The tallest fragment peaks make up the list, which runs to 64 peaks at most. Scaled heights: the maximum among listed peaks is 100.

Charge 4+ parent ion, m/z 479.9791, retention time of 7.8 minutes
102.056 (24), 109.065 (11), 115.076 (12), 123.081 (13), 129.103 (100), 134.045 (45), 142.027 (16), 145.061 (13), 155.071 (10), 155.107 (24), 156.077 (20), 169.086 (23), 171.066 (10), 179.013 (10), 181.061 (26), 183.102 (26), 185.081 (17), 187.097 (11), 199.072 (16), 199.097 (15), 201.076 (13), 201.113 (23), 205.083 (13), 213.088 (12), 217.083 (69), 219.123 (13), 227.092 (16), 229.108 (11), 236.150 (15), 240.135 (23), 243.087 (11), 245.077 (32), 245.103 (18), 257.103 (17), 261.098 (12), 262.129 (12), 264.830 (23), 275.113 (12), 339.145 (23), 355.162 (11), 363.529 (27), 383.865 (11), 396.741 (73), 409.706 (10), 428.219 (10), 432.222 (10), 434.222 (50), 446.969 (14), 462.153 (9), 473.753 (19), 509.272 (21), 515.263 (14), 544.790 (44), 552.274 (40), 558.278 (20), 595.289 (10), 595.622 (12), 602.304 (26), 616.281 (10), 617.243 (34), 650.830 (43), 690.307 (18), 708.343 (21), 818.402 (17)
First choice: DEEKDPDAAKKEEERQ, almost certain, 99%
Modified residues: none
Calculated monoisotopic mass: 1915.8759 Da
Precursor mass error: +5.9 ppm
Explained intensity: 37%
Protein match: Complexin-1 (Cplx1, P63040)
Taxon: Mus musculus
Observed mass: 1915.887 Da
Explained peaks:
- 102.056: imm. E
- 217.083: a(2)
- 245.077: b(2)
- 355.162: int PDAA
- 363.529: y(9)+++
- 409.706: y(6)++
- 432.222: y(3)
- 434.222: y(11)+++
- 473.753: y(7)++
- 509.272: y(8)++
- 515.263: y(13)+++
- 544.790: y(9)++
- 558.278: y(14)+++
- 602.304: y(10)++
- 617.243: b(5)
- 650.830: y(11)++
- 690.307: y(5)
- 708.343: y(12)++
- 818.402: y(6)

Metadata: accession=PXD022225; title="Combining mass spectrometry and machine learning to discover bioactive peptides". Source species: Mus musculus. Heat-stabilized tissue extracted with 0.5% acetic acid or 6 M urea, 10 kDa MWCO filtration, C8 StageTips, no reduction/alkylation; nano-LC C18 160 min gradient on Q Exactive/QE HF, top6 HCD DDA. The peptides under study were measured in the absence of a protease digestion step. The experiment used HCD for fragmentation.